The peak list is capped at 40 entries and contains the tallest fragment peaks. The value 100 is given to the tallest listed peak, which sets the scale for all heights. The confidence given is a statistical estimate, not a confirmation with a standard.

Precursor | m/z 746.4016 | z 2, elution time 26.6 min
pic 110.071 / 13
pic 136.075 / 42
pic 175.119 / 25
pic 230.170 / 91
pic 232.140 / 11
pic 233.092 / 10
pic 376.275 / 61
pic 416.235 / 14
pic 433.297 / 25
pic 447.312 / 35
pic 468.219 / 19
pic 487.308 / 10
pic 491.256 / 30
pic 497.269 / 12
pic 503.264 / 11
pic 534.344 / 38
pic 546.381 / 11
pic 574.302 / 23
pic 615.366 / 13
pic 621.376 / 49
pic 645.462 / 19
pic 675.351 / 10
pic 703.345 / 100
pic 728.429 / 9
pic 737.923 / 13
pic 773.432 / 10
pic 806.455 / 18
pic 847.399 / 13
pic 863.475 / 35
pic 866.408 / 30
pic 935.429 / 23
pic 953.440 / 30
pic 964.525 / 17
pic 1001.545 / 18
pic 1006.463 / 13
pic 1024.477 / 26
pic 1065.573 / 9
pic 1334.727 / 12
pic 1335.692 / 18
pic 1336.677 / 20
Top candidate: (tmt)-GTVQTGLDTSQR
Match confidence: probable
Modifications: a TMT 6/10/11-plex tag on the N-terminus
Chemical formula: C58[13C]4H107N18[15N]O23
Calculated mass: 1490.7892 Da
Share of listed intensity explained: 20%
Bonds covered: 5 of 11
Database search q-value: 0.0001
Protein match: Perilipin-4 (Plin4, O88492)
Measured neutral mass: 1490.789 Da
Annotation:
175.119: y1
491.256: y4
487.308: b3
615.366: b4
773.432: b6
1001.545: b8
230.170: whole tag

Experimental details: The sample originates from Mus musculus. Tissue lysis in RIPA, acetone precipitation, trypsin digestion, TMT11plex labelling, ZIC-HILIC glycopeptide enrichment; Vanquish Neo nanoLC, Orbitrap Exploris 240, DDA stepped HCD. Conditions of this sample: strain: C57BL/6N; sex: male and female mixed in TMT set. Proteins were cut into peptides with trypsin. Note that the data were acquired on Orbitrap Exploris 240 with HCD fragmentation.